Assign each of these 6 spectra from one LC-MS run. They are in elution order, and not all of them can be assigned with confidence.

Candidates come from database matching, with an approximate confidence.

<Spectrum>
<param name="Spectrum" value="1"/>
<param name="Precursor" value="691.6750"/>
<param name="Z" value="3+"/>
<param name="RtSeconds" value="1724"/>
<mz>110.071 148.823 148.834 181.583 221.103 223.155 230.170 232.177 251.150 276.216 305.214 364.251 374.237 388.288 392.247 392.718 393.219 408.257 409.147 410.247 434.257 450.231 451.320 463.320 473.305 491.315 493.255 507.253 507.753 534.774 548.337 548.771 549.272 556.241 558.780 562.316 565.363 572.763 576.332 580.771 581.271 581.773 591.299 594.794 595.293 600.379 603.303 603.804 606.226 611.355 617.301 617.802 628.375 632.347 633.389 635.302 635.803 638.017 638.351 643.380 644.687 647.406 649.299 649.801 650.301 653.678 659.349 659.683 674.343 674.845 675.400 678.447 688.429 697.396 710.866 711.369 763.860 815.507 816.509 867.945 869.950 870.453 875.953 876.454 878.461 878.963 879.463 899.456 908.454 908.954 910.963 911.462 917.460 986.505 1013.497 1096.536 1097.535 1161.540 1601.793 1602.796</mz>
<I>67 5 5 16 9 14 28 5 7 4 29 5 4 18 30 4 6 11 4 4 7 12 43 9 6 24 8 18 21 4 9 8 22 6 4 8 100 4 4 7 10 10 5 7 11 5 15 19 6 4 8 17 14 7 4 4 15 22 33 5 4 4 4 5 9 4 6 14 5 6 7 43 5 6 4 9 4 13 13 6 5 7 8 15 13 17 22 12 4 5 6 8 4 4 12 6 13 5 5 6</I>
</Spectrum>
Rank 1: [TMTpro]-SVHS[Phospho]SDNM[Oxidation]HINK[TMTpro]
Reliability: 60%
Close rivals: [TMTpro]-SVHSS[Phospho]DNM[Oxidation]HINK[TMTpro] (35%)
Fragment annotation, assuming the first: 451.320: y1, 565.363: y2, 678.447: y3, 815.507: y4, 408.257: y4^2, 392.247: b1, 491.315: b2, 628.375: b3, 556.241: b7^2, 548.337: y2-17, 674.343: y9-98^2, 473.305: b2-18, 697.396: b4-98, 392.718: b5-98^2, 899.456: b6-98, 450.231: b6-98^2, 1013.497: b7-98, 507.253: b7-98^2, 580.771: b8-98^2, 649.299: b9-98^2, 364.251: a1, 463.320: a2, 600.379: a3, 110.071: immonium H, 305.214: tag ion, 507.753: b7-98^2+i, 649.801: b9-98^2+i, 674.845: y9-98^2+i, 816.509: y4+i

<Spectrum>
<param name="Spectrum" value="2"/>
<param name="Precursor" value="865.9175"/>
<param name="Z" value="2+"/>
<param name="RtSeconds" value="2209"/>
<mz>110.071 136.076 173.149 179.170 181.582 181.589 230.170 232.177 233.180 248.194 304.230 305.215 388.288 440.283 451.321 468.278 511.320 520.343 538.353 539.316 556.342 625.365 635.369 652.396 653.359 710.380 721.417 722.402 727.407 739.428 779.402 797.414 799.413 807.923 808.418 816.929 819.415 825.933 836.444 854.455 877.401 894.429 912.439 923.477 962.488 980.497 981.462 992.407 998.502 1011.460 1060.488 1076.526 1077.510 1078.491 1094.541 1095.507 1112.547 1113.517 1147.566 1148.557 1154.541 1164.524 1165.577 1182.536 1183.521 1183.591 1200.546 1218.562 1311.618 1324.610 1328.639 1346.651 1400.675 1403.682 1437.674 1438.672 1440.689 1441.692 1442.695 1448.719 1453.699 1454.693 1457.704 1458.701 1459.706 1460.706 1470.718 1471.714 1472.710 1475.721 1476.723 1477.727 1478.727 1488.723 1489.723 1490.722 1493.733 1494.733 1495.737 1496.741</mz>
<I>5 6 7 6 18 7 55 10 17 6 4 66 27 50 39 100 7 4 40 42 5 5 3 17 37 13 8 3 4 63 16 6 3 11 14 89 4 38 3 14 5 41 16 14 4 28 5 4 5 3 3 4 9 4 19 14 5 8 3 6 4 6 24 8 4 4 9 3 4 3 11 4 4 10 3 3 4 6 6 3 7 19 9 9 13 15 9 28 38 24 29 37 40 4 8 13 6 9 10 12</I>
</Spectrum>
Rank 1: [TMTpro]-YANGS[Phospho]DSNSK[TMTpro]
Reliability: 99%
Intensity explained: 51%
Fragment annotation: 451.321: y1, 538.353: y2, 652.396: y3, 739.428: y4, 854.455: y5, 468.278: b1, 539.316: b2, 653.359: b3, 710.380: b4, 992.407: b6, 520.343: y2-18, 635.369: y3-17, 721.417: y4-18, 722.402: y4-17, 836.444: y5-18, 923.477: y6-98, 980.497: y7-98, 1094.541: y8-98, 1165.577: y9-98, 779.402: b5-98, 894.429: b6-98, 981.462: b7-98, 1095.507: b8-98, 1182.536: b9-98, 440.283: a1, 511.320: a2, 625.365: a3, 816.929: prec-98^2, 136.076: immonium Y, 305.215: tag ion

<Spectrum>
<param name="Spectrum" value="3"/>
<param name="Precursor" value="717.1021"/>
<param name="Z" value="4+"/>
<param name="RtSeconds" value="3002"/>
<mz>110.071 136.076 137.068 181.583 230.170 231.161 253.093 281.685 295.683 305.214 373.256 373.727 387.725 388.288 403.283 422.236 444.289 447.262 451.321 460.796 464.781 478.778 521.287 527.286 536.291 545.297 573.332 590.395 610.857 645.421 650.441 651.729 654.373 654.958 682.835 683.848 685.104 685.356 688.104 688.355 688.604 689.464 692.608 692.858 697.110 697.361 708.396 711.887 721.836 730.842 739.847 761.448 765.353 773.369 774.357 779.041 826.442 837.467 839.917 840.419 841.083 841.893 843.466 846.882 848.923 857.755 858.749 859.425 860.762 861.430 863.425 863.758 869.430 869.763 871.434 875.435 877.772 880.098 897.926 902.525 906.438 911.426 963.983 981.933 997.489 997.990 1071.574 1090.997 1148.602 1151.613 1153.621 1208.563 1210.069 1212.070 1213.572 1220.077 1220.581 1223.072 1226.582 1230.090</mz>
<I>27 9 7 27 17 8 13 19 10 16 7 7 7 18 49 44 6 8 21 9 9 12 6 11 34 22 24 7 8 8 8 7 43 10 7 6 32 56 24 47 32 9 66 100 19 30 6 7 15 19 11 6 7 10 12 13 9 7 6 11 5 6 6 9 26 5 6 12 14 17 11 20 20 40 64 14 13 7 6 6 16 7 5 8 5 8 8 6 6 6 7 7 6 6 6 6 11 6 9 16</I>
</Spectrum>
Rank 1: [TMTpro]-REPSS[Phospho]IDC[Carbamidomethyl]NDSYHDVVRK[TMTpro]
Reliability: 98%
Intensity explained: 41%
Fragment annotation: 451.321: y1, 403.283: y4^2, 460.796: y5^2, 610.857: y7^2, 654.373: y8^2, 711.887: y9^2, 848.923: y11^2, 906.438: y12^2, 231.161: b1^2, 295.683: b2^2, 387.725: b4^2, 590.395: y2-17, 689.464: y3-17, 839.917: y11-18^2, 840.419: y11-17^2, 897.926: y12-17^2, 997.489: y14-98^2, 573.332: b2-17, 843.466: b5-98, 422.236: b5-98^2, 478.778: b6-98^2, 1071.574: b7-98, 536.291: b7-98^2, 730.842: b10-98^2, 774.357: b11-98^2, 981.933: b14-98^2, 692.608: prec-98^4, 110.071: immonium H, 136.076: immonium Y, 305.214: tag ion, 692.858: prec-98^4+i, 997.990: y14-98^2+i

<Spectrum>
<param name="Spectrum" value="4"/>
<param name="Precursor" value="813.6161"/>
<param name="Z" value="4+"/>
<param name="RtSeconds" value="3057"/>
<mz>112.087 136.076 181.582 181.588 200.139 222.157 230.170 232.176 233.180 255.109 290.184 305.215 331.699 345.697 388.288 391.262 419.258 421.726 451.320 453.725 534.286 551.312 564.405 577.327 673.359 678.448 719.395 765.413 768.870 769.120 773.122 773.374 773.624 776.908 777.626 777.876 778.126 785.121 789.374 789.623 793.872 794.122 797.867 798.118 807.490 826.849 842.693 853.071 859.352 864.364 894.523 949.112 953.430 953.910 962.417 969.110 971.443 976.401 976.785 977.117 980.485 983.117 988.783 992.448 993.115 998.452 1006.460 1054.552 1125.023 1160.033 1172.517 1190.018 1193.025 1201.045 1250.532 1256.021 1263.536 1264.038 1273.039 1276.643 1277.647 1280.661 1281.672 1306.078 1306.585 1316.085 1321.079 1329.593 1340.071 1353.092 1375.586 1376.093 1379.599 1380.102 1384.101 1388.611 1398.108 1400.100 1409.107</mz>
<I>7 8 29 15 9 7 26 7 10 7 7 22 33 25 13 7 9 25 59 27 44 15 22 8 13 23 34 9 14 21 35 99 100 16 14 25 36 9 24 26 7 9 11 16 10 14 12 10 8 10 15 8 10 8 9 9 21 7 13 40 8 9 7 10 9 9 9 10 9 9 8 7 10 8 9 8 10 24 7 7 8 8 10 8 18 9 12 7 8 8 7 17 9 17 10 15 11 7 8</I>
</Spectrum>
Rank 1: [TMTpro]-NDRM[Oxidation]S[Phospho]C[Carbamidomethyl]EYNEDRNIC[Carbamidomethyl]SENLK[TMTpro]
Reliability: 98%
Intensity explained: 23%
Fragment annotation: 451.320: y1, 564.405: y2, 678.448: y3, 807.490: y4, 894.523: y5, 1054.552: y6, 1281.672: y8, 719.395: y9^2, 776.908: y10^2, 419.258: b1, 534.286: b2, 345.697: b3^2, 673.359: b3-17, 453.725: b5-98^2, 391.262: a1, 112.087: immonium R-17, 136.076: immonium Y, 305.215: tag ion

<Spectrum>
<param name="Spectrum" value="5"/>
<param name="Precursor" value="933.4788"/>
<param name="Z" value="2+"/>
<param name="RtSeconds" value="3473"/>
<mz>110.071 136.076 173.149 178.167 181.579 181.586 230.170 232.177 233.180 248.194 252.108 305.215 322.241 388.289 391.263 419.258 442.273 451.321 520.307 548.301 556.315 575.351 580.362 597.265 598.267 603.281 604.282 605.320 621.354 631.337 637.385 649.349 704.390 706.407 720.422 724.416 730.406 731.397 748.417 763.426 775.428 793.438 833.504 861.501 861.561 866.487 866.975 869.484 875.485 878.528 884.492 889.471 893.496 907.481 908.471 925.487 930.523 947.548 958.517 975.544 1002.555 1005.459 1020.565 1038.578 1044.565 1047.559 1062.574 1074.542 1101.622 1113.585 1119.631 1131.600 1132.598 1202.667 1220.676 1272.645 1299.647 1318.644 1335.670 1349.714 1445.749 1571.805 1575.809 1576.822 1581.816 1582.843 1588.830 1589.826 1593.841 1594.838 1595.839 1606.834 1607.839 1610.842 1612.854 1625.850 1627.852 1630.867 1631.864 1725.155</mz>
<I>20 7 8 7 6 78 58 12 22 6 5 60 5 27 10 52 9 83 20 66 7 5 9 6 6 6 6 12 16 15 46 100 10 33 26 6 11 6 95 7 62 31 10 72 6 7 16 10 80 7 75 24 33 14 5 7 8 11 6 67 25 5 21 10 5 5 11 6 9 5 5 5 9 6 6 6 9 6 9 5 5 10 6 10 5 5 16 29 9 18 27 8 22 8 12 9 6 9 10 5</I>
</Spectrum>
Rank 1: [TMTpro]-NETVLNSS[Phospho]GEK[TMTpro]
Reliability: 90%
Close rivals: [TMTpro]-NETVLNS[Phospho]SGEK[TMTpro] (10%)
Intensity explained: 52%
Fragment annotation, assuming the first: 451.321: y1, 580.362: y2, 637.385: y3, 1005.459: y6, 419.258: b1, 548.301: b2, 649.349: b3, 748.417: b4, 861.501: b5, 975.544: b6, 1062.574: b7, 706.407: y4-98, 793.438: y5-98, 907.481: y6-98, 1020.565: y7-98, 1119.631: y8-98, 1220.676: y9-98, 1349.714: y10-98, 631.337: b3-18, 730.406: b4-18, 731.397: b4-17, 958.517: b6-17, 1044.565: b7-18, 1131.600: b8-98, 391.263: a1, 520.307: a2, 621.354: a3, 720.422: a4, 833.504: a5, 947.548: a6, 884.492: prec-98^2, 305.215: tag ion

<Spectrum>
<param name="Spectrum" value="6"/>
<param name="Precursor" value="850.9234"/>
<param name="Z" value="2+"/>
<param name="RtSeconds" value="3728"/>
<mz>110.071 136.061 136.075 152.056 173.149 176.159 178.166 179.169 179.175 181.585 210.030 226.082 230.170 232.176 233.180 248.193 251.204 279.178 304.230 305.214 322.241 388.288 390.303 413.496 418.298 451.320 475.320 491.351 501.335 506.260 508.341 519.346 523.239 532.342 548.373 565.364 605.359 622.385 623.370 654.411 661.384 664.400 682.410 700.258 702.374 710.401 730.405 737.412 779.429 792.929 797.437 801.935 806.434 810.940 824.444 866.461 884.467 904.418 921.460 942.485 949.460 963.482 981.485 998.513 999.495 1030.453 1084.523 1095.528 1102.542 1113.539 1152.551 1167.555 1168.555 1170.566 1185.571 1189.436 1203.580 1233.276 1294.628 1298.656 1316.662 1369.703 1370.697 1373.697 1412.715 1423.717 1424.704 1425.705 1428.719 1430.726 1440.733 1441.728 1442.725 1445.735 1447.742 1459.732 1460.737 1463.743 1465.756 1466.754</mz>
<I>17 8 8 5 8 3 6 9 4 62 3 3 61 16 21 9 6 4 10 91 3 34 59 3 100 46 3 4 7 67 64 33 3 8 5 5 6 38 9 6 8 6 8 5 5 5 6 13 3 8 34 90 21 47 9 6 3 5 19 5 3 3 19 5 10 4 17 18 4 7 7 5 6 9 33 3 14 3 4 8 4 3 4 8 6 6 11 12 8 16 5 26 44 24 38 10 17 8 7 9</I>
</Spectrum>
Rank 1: [TMTpro]-ITYDS[Phospho]DNGK[TMTpro]
Reliability: 99%
Intensity explained: 47%
Fragment annotation: 451.320: y1, 508.341: y2, 622.385: y3, 737.412: y4, 904.418: y5, 418.298: b1, 519.346: b2, 682.410: b3, 797.437: b4, 605.359: y3-17, 806.434: y5-98, 921.460: y6-98, 1084.523: y7-98, 1185.571: y8-98, 501.335: b2-18, 664.400: b3-18, 779.429: b4-18, 866.461: b5-98, 981.485: b6-98, 1095.528: b7-98, 1152.551: b8-98, 390.303: a1, 491.351: a2, 654.411: a3, 801.935: prec-98^2, 136.075: immonium Y, 305.214: tag ion

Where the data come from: Sample from Plasmodium falciparum 3D7. Conditions of this sample: strain: 3D7; material: schizonts; treatment: compound 2 for 2 h then washout for 15 min; extract: phosphopeptides (SMOAC TiO2 and Fe-NTA), high pH reversed-phase fraction; tmt mix: PKG-GFP control, pkg T695A and pkg T695E lines (rapamycin treated), 3 biological x 2 technical replicates; fraction: 4. Peptides were produced with trypsin as the protease. Instrument and fragmentation method: Orbitrap Eclipse, HCD.